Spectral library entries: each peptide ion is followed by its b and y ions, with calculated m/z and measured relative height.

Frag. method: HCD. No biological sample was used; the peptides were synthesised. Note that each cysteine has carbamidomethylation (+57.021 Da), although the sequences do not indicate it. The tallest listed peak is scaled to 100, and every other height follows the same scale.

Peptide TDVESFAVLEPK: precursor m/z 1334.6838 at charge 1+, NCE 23
373.208(11) y3
486.292(30) y4
585.361(15) y5
679.293(12) b6
750.330(24) b7
849.399(44) b8
890.498(7) y8
962.483(43) b9
1091.526(100) b10
1118.609(27) y10

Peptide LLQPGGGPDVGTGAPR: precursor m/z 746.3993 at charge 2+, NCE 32
175.119(2) y1
227.175(22) b2
272.172(8) y2
343.209(1) y3
355.234(14) b3
400.230(5) y4
435.227(4) y9^2
463.738(2) y10^2
492.249(1) y11^2
501.278(3) y5
520.760(2) y12^2
558.299(27) y6
569.286(67) y13^2
623.351(1) b7
633.315(1) y14^2
657.368(19) y7
772.395(2) y8
869.448(12) y9
926.469(8) y10
983.490(8) y11
1040.512(15) y12
1137.565(100) y13
1265.623(2) y14

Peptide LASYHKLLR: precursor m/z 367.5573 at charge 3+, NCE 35
175.119(49) y1
185.128(10) b2
288.203(19) y2
333.724(100) y5^2
401.287(48) y3
415.256(20) y6^2
458.772(32) y7^2
494.290(36) y8^2
529.382(92) y4
666.441(46) y5
700.378(3) b6
829.504(11) y6
916.536(4) y7

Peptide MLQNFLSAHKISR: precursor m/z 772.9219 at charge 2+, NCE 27
175.119(36) y1
262.151(32) y2
375.235(45) y3
634.302(42) b5
642.350(81) b11^2
650.860(79) y11^2
798.458(100) y7
911.542(90) y8
1172.653(91) y10
1283.693(32) b11

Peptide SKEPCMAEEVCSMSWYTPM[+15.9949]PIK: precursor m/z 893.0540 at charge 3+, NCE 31
147.113(37) y1
216.134(27) b2
345.177(28) b3
357.250(83) y3
531.715(18) b9^2
581.249(11) b10^2
601.338(100) y5
702.385(77) y6
733.301(14) b6
804.338(13) b7
813.817(9) b14^2
865.449(100) y7
933.380(15) b8
1051.528(48) y8
1062.423(30) b9
1138.560(56) y9
1161.491(27) b10
1269.601(13) y10
1356.633(11) y11

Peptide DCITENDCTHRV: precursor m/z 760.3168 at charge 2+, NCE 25
274.187(25) y2
276.065(100) b2
389.149(33) b3
411.246(17) y3
490.197(23) b4
512.294(14) y4
515.722(3) y8^2
566.246(37) y9^2
619.239(6) b5
622.788(47) y10^2
672.325(28) y5
701.777(67) b11^2
702.803(63) y11^2
733.282(3) b6
787.352(21) y6
848.309(8) b7
901.394(53) y7
1030.437(43) y8
1131.485(94) y9
1244.569(18) y10
1246.446(7) b10

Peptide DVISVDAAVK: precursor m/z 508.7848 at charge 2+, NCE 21
147.113(3) y1
215.103(90) b2
246.181(2) y2
301.679(1) y6^2
317.218(1) y3
328.187(27) b3
345.195(1) y7^2
388.255(2) y4
401.737(66) y8^2
415.219(6) b4
451.271(1) y9^2
503.282(10) y5
514.287(1) b5
602.351(18) y6
629.314(1) b6
689.383(100) y7
700.351(1) b7
771.388(1) b8
802.467(90) y8
870.457(1) b9

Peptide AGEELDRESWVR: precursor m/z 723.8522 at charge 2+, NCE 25
175.119(38) y1
258.108(2) b3
274.187(4) y2
387.151(6) b4
416.725(100) y6^2
460.267(2) y3
474.238(2) y7^2
530.780(16) y8^2
547.299(23) y4
595.302(47) y9^2
615.262(11) b6
659.823(6) y10^2
676.341(7) y5
771.363(4) b7
832.442(12) y6
900.406(17) b8
987.438(4) b9
1173.517(12) b10
1272.585(27) b11

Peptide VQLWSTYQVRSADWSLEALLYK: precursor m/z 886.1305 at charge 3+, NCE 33
147.113(26) y1
228.134(100) b2
310.176(32) y2
341.218(25) b3
423.260(13) y3
607.381(9) y5
971.507(18) y16^2
1065.547(42) y18^2
1122.619(10) y9
1158.587(22) y19^2
1215.129(32) y20^2
1419.738(9) b12

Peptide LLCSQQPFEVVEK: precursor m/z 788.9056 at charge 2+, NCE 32
147.113(14) y1
227.175(36) b2
276.155(21) y2
375.224(34) y3
387.206(30) b3
424.232(4) y7^2
474.238(4) b4
474.292(23) y4
488.261(1) y8^2
552.290(1) y9^2
602.297(7) b5
603.335(13) y5
675.822(3) y11^2
730.355(7) b6
732.364(1) y12^2
750.403(6) y6
847.456(100) y7
974.476(1) b8
975.515(11) y8
1103.573(7) y9
1190.605(23) y10
1202.587(1) b10
1350.636(16) y11
1463.720(1) y12

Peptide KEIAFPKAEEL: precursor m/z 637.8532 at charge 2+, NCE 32
132.102(11) y1
258.145(19) b2
261.145(6) y2
343.690(1) y6^2
343.697(1) b6^2
371.229(22) b3
390.187(2) y3
407.745(1) b7^2
417.224(1) y7^2
442.266(16) b4
461.224(4) y4
507.785(7) b9^2
572.306(14) b10^2
589.334(49) b5
686.372(100) y6
686.387(100) b6
814.482(4) b7
833.440(26) y7
885.519(5) b8
904.477(20) y8
1014.562(7) b9
1017.562(21) y9
1143.604(2) b10
1146.604(14) y10